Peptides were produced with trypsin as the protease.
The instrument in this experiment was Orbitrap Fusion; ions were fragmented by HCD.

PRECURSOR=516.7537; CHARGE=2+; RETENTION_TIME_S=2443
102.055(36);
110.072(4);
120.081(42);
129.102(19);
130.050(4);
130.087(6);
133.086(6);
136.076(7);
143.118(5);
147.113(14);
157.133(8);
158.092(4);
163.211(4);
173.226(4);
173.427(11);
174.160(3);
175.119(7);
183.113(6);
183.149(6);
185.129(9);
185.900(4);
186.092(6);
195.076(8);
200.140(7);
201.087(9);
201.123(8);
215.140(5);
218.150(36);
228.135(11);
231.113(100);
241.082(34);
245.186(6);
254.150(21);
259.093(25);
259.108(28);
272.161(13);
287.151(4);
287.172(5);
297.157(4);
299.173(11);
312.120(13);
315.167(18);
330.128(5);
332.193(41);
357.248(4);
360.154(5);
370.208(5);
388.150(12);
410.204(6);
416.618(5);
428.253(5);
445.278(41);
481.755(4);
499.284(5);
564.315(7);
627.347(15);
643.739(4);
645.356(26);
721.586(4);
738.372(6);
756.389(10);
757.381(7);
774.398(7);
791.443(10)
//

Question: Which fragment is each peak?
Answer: [(147.113, "y1"), (218.150, "y2"), (332.193, "y3"), (445.278, "y4"), (645.356, "y6"), (774.398, "y7"), (259.108, "b2"), (388.150, "b3"), (129.102, "y1-H2O"), (130.087, "y1-NH3"), (200.140, "y2-H2O"), (201.123, "y2-NH3"), (315.167, "y3-NH3"), (428.253, "y4-NH3"), (499.284, "y5-NH3"), (627.347, "y6-H2O"), (756.389, "y7-H2O"), (231.113, "a2"), (360.154, "a3"), (157.133, "internal-AL-CO"), (185.129, "internal-AL"), (201.087, "internal-EA"), (228.135, "internal-LN"), (241.082, "internal-EE-H2O"), (259.093, "internal-EE"), (299.173, "internal-ALN"), (312.120, "internal-EEA-H2O"), (330.128, "internal-EEA"), (370.208, "internal-ALNA"), (102.055, "E immonium"), (120.081, "F immonium")]

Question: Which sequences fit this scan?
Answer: (pyro)-QFEEALNAK
How sure: very high, 99%

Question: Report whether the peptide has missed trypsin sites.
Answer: None.